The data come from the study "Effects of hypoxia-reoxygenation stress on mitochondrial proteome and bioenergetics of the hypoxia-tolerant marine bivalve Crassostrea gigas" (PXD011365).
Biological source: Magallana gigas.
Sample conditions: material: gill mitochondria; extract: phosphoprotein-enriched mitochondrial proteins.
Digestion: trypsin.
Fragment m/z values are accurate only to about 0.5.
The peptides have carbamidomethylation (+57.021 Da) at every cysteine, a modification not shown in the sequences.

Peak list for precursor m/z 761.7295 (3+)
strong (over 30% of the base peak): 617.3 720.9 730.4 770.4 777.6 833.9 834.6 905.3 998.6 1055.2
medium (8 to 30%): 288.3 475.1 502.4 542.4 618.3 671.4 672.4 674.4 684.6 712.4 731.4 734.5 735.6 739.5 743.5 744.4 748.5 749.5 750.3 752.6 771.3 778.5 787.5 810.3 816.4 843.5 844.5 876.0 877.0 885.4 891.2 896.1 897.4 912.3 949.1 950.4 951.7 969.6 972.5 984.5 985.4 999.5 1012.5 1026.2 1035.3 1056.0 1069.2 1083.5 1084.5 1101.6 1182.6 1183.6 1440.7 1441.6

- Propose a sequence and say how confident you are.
  VDMEPVVDVVVEEIIDDVIR
Est. probability: 0.99

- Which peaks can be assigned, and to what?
  b19 2+ at 1055.2; b18 2+ at 998.6; y5 at 617.3; y6 at 730.4; b14 2+ at 777.6; b15 2+ at 833.9; b13 2+ at 720.9; y16 2+ at 905.3; b7 at 770.4; y4 at 502.4; y6 isotope at 731.4; b6 at 671.4; b9 at 984.5; y7 at 843.5; y18 2+ at 1035.3; y13-H2O 2+ at 748.5; y5 isotope at 618.3; b4 at 475.1; b11 at 1182.6; y8 at 972.5; y17 2+ at 969.6; b10 2+ at 542.4; b13 at 1440.7; b7 isotope at 771.3; b17 2+ at 949.1; b9 isotope at 985.4; y2 at 288.3; y16-H2O 2+ at 896.1; y7 isotope at 844.5; b13 isotope at 1441.6; b11 isotope at 1183.6; b8 at 885.4; b6 isotope at 672.4; y18-H2O 2+ at 1026.2; y9 at 1101.6